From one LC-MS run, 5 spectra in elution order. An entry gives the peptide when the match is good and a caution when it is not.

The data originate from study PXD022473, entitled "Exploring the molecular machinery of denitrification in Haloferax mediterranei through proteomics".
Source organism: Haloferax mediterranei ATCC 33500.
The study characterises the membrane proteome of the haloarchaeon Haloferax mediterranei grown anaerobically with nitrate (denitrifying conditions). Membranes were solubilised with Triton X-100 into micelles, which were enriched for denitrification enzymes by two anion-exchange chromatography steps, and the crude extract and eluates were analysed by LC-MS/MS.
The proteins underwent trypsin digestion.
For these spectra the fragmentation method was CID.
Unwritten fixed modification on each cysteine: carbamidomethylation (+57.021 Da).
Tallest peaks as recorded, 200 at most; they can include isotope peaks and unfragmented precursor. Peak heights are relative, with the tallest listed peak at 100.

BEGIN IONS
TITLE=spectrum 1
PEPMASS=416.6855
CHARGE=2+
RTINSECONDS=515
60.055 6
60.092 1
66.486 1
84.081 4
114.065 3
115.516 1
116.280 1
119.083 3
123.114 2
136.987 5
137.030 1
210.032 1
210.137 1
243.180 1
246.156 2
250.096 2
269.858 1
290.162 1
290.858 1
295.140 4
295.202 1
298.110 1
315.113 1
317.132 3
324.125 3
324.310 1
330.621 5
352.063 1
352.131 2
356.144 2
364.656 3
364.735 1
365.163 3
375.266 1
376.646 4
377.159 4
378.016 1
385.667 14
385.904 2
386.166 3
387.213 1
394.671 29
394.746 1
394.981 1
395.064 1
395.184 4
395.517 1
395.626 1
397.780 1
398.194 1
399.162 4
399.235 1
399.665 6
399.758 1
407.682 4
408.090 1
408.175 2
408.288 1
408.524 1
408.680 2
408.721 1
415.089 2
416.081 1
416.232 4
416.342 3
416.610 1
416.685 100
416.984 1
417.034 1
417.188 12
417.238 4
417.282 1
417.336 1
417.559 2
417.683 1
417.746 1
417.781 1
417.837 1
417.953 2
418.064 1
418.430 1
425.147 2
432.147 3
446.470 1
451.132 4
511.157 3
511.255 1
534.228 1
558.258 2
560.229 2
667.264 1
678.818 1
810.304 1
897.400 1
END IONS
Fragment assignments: -
ID: unidentified

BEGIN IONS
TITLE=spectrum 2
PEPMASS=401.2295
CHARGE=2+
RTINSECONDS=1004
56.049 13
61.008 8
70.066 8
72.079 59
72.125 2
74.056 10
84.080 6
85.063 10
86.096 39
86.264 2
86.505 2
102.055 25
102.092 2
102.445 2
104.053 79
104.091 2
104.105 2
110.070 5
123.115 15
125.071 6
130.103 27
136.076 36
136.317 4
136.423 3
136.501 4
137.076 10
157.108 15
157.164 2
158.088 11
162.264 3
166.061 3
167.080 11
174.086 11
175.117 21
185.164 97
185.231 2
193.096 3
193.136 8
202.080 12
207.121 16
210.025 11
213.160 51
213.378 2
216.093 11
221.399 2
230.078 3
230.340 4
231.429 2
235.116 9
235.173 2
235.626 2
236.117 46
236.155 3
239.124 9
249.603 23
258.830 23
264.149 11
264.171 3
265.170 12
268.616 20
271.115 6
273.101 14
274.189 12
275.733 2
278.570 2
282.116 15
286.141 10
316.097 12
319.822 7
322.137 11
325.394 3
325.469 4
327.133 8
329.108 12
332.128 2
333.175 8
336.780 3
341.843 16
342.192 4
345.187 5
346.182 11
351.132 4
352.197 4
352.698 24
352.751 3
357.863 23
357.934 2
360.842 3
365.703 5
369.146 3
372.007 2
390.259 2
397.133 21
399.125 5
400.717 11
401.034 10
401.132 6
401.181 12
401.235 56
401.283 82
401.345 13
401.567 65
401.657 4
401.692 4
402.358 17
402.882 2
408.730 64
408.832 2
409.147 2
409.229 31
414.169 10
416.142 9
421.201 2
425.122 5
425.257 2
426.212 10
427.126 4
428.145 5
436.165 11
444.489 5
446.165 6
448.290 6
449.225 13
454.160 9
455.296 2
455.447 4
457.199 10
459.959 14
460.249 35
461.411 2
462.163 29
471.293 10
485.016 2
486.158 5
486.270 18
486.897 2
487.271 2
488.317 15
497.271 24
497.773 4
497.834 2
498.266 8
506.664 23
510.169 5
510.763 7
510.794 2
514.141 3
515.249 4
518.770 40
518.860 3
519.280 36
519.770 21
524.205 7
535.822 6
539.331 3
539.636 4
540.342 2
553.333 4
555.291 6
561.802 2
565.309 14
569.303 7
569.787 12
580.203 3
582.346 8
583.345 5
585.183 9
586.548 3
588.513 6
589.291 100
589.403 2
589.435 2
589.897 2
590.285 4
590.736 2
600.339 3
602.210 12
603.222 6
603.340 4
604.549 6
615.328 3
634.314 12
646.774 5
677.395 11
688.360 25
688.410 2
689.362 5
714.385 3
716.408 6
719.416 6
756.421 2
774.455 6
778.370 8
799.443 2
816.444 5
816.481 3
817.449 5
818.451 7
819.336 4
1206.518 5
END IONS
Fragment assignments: [(175.117, "y1 +R"), (274.189, "y2 +V"), (460.249, "y4 +GE"), (589.291, "y5 +E"), (688.360, "y6 +V"), (213.160, "b2 +IV"), (157.108, "y1-18"), (286.141, "y5-18^2+"), (185.164, "a2"), (72.079, "imm(V)"), (86.096, "imm(L/I)"), (102.055, "imm(E)"), (689.362, "y6 13C")]
ID: IVEGEVR
Match probability: 0.70
Also possible: none in contention

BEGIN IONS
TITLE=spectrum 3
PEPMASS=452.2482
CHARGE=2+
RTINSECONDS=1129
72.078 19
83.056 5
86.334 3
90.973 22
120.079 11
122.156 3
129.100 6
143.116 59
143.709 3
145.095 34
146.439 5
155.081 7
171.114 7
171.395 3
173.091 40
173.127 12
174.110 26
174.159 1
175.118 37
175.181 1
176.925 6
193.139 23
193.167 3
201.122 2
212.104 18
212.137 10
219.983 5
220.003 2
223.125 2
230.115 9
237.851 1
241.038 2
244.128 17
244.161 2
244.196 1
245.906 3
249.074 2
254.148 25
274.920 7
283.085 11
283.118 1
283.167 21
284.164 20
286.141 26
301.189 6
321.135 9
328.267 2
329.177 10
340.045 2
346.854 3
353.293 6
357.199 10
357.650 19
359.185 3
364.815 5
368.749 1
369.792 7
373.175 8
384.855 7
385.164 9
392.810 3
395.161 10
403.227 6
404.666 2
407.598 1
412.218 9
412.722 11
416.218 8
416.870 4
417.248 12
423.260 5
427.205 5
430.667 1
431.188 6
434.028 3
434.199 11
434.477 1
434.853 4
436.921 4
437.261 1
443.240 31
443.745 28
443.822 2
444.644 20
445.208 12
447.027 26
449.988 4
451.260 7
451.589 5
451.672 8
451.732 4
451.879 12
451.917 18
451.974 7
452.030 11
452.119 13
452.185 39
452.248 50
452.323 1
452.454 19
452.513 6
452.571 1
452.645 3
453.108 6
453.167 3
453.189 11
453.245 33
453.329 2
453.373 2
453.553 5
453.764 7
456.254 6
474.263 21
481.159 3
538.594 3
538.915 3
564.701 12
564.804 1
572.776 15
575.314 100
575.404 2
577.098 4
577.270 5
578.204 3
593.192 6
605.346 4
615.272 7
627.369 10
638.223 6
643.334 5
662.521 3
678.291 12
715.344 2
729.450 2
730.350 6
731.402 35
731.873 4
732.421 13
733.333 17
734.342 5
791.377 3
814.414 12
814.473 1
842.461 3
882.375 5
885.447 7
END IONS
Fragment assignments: [(175.118, "y1 +R"), (474.263, "y4 +VEA"), (575.314, "y5 +T"), (731.402, "y7 +GV"), (173.091, "b2 +AT"), (230.115, "b3 +G"), (329.177, "b4 +V"), (456.254, "y4-18"), (357.199, "y7-18^2+"), (155.081, "b2-18"), (212.104, "b3-18"), (412.218, "b5-18"), (145.095, "a2"), (443.240, "parent-18^2+"), (452.248, "parent^2+"), (72.078, "imm(V)"), (443.745, "parent-18^2+ 13C")]
ID: ATGVTVEAR
Match probability: 0.55
Also possible: none in contention

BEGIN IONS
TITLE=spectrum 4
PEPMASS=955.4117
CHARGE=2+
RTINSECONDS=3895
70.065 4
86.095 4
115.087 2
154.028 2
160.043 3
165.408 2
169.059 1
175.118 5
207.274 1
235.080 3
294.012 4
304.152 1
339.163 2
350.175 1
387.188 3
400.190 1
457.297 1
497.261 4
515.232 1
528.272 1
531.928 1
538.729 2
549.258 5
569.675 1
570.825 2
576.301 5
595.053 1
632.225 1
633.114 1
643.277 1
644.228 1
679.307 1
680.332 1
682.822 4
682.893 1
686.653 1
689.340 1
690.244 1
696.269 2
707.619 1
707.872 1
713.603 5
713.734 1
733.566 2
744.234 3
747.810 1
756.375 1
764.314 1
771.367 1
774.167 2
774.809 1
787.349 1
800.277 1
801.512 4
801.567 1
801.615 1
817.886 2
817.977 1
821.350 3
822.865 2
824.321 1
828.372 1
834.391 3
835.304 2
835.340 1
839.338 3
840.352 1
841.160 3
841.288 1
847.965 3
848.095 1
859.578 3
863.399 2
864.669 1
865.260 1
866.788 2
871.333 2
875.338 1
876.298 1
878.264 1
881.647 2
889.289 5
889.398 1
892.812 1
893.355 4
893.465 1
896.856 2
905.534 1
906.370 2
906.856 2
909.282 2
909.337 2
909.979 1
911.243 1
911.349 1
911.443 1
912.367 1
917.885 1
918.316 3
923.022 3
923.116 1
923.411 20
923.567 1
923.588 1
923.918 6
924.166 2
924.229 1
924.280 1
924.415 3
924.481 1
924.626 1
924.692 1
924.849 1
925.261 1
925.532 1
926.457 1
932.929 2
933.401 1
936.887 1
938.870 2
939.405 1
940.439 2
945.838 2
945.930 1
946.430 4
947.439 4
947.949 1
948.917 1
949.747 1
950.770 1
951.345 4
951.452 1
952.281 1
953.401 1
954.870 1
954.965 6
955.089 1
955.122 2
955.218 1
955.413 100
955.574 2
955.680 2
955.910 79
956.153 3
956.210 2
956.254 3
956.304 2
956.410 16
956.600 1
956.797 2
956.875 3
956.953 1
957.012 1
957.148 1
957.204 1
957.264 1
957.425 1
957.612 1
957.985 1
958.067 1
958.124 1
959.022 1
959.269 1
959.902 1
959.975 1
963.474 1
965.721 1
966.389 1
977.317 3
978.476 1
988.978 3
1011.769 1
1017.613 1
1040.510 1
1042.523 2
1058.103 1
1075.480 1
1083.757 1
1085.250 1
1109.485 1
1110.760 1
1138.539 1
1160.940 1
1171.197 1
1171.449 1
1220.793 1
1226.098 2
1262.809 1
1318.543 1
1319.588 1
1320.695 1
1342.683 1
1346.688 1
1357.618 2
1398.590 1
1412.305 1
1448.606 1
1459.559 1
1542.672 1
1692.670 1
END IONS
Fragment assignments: -
ID: unidentified

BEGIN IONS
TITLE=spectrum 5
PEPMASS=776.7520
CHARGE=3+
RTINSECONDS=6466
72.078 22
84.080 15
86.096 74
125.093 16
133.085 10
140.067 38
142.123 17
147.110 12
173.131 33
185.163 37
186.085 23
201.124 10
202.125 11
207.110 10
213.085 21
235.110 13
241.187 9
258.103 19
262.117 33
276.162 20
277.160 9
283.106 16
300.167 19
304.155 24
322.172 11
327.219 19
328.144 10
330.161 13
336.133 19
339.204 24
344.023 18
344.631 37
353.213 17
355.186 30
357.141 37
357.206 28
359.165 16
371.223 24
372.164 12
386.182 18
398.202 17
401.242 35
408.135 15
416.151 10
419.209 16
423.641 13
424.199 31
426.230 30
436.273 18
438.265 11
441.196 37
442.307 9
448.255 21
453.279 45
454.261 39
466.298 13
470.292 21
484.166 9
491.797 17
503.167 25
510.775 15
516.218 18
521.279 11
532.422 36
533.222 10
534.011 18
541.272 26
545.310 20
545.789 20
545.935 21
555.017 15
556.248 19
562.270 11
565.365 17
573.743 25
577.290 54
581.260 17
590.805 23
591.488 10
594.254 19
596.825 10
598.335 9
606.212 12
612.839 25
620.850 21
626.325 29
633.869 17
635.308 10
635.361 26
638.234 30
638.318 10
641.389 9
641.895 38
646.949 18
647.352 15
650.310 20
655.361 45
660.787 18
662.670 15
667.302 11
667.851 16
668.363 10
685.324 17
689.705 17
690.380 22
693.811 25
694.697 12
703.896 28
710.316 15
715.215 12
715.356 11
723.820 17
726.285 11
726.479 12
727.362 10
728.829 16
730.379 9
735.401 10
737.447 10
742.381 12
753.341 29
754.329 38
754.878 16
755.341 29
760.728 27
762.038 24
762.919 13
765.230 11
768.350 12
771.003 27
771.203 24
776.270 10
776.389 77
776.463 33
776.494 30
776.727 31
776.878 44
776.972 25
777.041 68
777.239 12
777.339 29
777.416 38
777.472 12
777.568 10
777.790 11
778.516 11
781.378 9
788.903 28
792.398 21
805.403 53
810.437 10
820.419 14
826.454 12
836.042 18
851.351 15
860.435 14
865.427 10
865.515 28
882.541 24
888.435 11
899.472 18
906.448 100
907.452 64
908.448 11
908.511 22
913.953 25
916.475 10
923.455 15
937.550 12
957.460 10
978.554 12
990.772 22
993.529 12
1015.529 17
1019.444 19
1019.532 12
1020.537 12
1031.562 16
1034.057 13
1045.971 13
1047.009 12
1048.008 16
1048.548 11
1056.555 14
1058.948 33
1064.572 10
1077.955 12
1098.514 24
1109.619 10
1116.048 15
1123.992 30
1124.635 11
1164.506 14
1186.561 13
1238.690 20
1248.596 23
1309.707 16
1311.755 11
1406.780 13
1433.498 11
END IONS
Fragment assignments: -
ID: no confident match